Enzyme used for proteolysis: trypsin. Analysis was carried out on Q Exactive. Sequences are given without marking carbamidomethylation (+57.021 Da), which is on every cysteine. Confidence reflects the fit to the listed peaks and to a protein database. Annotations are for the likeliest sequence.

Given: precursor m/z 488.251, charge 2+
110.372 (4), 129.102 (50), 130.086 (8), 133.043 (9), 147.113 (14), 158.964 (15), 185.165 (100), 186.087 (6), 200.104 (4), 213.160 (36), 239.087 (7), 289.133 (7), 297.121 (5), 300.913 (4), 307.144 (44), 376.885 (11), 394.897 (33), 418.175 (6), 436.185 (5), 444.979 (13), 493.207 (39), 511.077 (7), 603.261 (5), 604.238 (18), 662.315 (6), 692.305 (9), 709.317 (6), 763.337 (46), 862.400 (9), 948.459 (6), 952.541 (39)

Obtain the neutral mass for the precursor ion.
974.487 Da, which is the difference m/z − 1.00728 multiplied by 2.

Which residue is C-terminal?
K = lysine.

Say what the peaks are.
147.11 is y1 +K, 307.14 is y2 +C, 436.19 is y3 +E, 493.21 is y4 +G, 692.31 is y6 +AQ, 763.34 is y7 +A, 862.40 is y8 +V, 213.16 is b2 +IV, 129.10 is y1-H2O, 130.09 is y1-NH3, 289.13 is y2-H2O, 418.18 is y3-H2O, 603.26 is y5-H2O, 604.24 is y5-NH3, 185.17 is a2, 186.09 is internal-QG, 200.10 is internal-AQ, 133.04 is Imm-C(cam)

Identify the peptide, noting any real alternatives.
IVAAQGECK 99%

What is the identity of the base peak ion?
m/z 185.165: a2, the first 2 residues (IV), charge 1+, minus CO.

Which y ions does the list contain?
y1, y2, y3, y4, y6, y7 and y8.

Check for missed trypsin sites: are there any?
Zero missed sites.

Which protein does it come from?
O-acetyl-ADP-ribose deacetylase (ymdB, A0A0B7GXY3, Treponema phagedenis), residues 52 to 60.